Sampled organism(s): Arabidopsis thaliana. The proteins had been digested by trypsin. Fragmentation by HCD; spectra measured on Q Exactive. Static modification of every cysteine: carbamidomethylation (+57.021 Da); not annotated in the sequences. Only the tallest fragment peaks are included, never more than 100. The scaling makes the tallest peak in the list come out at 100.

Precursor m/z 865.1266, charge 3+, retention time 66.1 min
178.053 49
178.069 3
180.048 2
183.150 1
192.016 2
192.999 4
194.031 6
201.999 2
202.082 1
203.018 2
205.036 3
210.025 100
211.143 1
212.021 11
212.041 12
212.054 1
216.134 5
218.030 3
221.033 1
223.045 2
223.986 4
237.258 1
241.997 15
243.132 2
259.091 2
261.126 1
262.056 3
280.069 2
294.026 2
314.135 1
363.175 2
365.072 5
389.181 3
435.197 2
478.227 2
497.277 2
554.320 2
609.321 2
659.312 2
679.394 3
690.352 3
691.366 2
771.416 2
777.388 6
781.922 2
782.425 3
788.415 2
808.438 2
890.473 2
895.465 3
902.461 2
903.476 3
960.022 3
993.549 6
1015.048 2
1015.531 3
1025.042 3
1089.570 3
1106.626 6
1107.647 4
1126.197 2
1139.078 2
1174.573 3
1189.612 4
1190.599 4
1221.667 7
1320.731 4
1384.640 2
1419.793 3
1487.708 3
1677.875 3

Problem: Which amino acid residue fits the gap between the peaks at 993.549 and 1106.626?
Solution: The distance between the peaks is 113.077, which fits the residue mass of leucine or isoleucine (L/I), 113.084.

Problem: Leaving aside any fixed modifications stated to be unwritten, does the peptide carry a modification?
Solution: No modification to report.

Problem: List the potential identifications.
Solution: SKTTEQLQEEVVDLKGELFMLR, probability 99%

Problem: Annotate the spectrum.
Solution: y5 at 679.394; y6 at 808.438; y8 at 993.549; y8²⁺ at 497.277; y9 at 1106.626; y10 at 1221.667; y11 at 1320.731; y12 at 1419.793; y14 at 1677.875; y15²⁺ at 903.476; y16²⁺ at 960.022; y19²⁺ at 1139.078; y20²⁺ at 1189.612; b2 at 216.134; b7 at 788.415; b10 at 1174.573; b13 at 1487.708; y17-H2O²⁺ at 1015.048; y17-NH3²⁺ at 1015.531

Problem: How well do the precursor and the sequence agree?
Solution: The calculated m/z comes out at 865.1229, for an error of +4.3 ppm.

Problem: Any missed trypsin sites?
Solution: Count: 2. Location: after K2 and K15.